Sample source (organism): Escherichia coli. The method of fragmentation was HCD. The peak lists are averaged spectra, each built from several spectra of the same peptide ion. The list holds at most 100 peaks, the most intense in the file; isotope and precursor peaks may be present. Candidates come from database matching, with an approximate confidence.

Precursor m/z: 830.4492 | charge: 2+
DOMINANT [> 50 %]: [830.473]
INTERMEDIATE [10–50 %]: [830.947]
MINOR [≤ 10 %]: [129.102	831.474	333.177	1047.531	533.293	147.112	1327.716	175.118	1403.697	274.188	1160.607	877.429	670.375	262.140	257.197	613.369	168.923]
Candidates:
- KKNELGLSQES(me)VADK	99%
Peaks accounted for: y1 147.112 | y2 262.140 | y3 333.177 | y5 533.293 | y8 877.429 | y10 1047.531 | y11 1160.607 | y13 1403.697 | b2 257.197 | b5 613.369 | b12 1327.716 | y1-H2O 129.102